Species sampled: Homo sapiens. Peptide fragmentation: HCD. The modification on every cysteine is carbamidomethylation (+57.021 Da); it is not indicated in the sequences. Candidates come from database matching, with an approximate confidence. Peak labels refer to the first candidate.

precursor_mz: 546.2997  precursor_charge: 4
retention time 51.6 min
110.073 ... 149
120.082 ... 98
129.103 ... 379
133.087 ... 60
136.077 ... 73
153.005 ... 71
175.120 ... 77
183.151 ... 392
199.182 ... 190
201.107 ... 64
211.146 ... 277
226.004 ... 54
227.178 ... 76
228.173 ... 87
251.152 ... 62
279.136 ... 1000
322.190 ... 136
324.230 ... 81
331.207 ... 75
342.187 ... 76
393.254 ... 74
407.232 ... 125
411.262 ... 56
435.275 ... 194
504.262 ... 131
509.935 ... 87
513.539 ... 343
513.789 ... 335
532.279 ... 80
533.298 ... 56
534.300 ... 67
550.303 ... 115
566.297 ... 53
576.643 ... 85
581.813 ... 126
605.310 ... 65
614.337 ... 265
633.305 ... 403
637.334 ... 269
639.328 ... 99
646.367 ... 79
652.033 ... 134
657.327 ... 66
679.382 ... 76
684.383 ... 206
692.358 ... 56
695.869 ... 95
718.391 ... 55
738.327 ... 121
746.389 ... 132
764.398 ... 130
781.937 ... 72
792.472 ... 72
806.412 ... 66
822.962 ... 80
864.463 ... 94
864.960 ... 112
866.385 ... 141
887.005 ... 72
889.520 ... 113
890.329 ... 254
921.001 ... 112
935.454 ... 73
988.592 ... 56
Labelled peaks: 110.073 [Imm-H], 136.077 [Imm-Y], 201.107 [a2+], 279.136 [y2+], 324.230 [internal PLL], 342.187 [b3+], 407.232 [y3+], 411.262 [internal PLLS], 509.935 [y13+++], 513.539 [y18++++], 513.789 [y18++++ M+1], 532.279 [y9++], 576.643 [y15+++], 581.813 [y10++], 614.337 [y16+++], 639.328 [y11++], 652.033 [y17+++], 684.383 [y18+++], 695.869 [y12++], 764.398 [y13++], 806.412 [y7+], 864.463 [y15++], 864.960 [y15++ M+1], 921.001 [y16++], 935.454 [y8+]
Sequence: MPLLSLHLDVKENGEVKPY
Confidence in the match: 0.99
Close rivals: none in contention
Mods: none; Formula: C99H160N24O29S; Calculated mass: 2181.1504 Da; Precursor mass error: +8.8 ppm; Bonds covered: 13 of 18; Protein match: COMM domain-containing protein 8 (COMMD8, Q9NX08); Taxon: Homo sapiens; Order not fixed by the main ion series: S5-L6, N13-V16, P18-Y19